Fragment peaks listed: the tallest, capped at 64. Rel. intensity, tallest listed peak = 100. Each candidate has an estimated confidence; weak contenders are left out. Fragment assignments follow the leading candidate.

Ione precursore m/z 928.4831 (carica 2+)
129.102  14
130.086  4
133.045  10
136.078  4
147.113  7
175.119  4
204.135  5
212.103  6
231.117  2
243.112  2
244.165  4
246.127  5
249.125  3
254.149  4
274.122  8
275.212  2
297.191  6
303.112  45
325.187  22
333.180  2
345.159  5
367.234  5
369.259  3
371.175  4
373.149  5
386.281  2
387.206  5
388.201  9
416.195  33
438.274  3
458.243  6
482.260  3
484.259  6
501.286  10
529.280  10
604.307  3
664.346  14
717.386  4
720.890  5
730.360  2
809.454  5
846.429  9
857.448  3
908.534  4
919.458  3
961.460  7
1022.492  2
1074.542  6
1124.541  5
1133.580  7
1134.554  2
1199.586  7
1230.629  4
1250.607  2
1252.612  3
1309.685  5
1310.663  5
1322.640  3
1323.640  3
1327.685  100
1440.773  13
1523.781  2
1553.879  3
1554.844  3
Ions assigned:
147.11  y1 +K
204.14  y2 +G
333.18  y3 +E
604.31  y5 +RD
717.39  y6 +L
846.43  y7 +E
961.46  y8 +D
1074.54  y9 +L
1230.63  y10 +K[+27.9949]
1327.69  y11 +P
664.35  y11 2+
1440.77  y12 +L
720.89  y12 2+
857.45  y14 2+ +C[+57.0215]L
303.11  b3 +AAC[+57.0215]
416.20  b4 +L
529.28  b5 +L
1523.78  b13
129.10  y1-H2O
130.09  y1-NH3
1309.69  y11-H2O
1310.66  y11-NH3
388.20  a4
501.29  a5
246.13  int. C[+57.0215]L-CO
254.15  int. PK[+27.9949]
274.12  int. C[+57.0215]L
345.16  int. AC[+57.0215]L
367.23  int. LPK[+27.9949]
387.21  int. C[+57.0215]LL
458.24  int. AC[+57.0215]LL
482.26  int. PK[+27.9949]LD
484.26  int. C[+57.0215]LLP
Best match: AAC[+57.0215]LLPK[+27.9949]LDELRDEGK, probability 0.90
PTMs: carbamidomethylation on C3 and formylation on K7; Explained intensity: 73%; Bonds covered: 13 of 15; Taxon: Homo sapiens; Precursor neutral mass: 1854.952 Da

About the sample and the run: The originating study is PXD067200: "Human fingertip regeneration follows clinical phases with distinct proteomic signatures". Sample species: Homo sapiens. Wound fluid proteins separated by gel; gel regions excised, reduced, alkylated, in-gel trypsin digested; retention time peptide standards spiked; nano-LC with trap column, 90 min gradient; Q Exactive HF data-dependent acquisition, label-free. Digestion was done with trypsin. Recorded on Q Exactive HF.